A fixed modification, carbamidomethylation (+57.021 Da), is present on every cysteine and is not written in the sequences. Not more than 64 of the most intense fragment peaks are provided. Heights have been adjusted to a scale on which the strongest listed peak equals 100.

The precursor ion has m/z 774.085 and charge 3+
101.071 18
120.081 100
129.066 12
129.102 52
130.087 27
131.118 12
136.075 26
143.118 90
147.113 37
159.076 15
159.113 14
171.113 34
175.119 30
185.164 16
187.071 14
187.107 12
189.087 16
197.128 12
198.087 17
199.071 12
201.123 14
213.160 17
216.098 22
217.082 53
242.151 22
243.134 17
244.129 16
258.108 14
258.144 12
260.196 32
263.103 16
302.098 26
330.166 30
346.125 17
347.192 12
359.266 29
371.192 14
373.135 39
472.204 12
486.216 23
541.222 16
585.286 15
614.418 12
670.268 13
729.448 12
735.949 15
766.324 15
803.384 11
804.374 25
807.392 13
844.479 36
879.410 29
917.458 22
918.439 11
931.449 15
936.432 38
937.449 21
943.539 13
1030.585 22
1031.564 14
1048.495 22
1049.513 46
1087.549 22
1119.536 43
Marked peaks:
y1+	147.113
y2+	260.196
y3+	359.266
y6+	614.418
y7+	729.448
y8+	844.479
y9+	943.539
y10+	1030.585
b2+	171.113
b7+	807.392
b8+	936.432
b9+	1049.513
b20++	1087.549
y1-H2O+	129.102
y1-NH3+	130.087
a2+	143.118
internal DAA	258.108
internal DDA	302.098
internal VTE	330.166
internal TED	346.125
internal DAAI	371.192
internal DDAA	373.135
Imm-Q	101.071
Imm-Y	136.075
Best match: AVTEDKYEILQSVDDAAIVIK
Probability: 99%
PTMs: none
Chemical formula: C103H170N24O36
Theoretical neutral mass: 2319.2210 Da
Measured neutral mass: 2319.233 Da

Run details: Source organism: Homo sapiens. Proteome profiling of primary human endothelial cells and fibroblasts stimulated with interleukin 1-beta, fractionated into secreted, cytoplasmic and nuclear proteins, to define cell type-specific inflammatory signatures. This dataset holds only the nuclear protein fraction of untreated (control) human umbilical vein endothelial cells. Sample details: strain: primary human umbilical vein endothelial cells (HUVEC); material: cells; extract: nuclear protein fraction; treatment: untreated control; method: Q Exactive, data-dependent label-free. Frag. method: HCD.